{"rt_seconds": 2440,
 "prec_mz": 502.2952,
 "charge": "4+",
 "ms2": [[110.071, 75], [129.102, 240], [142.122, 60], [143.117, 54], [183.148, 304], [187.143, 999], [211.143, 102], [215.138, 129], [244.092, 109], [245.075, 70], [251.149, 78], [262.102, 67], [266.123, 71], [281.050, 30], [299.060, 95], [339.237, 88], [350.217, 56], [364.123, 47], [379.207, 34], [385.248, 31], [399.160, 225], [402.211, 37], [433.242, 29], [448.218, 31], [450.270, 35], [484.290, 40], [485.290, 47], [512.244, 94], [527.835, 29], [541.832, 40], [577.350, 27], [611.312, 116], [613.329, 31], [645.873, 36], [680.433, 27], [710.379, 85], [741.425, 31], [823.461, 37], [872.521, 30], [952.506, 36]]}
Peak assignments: y2 (262.102), y3 (399.160), y4 (512.244), y5 (611.312), y6 (710.379), y7 (823.461), y8 (952.506), y11^2 (645.873), b2 (215.138), b9^2 (527.835), y2-H2O (244.092), y2-NH3 (245.075), a2 (187.143), int. IP-CO (183.148), int. IP (211.143), int. IH (251.149), int. HQ (266.123), int. PIK (339.237), int. VIH (350.217), int. IHQ (379.207), int. PLKEIV (680.433), Imm-H (110.071)
Sequence: TIPIKYPLKEIVVIHQD
How sure: 99%
Modified residues: none
Error: -4.7 ppm
Share of listed intensity explained: 75%
Bond coverage: 9 of 16
Organism: Homo sapiens
Measured neutral mass: 2005.152 Da

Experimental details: The sample was obtained from Homo sapiens. Note that fragmentation was by HCD.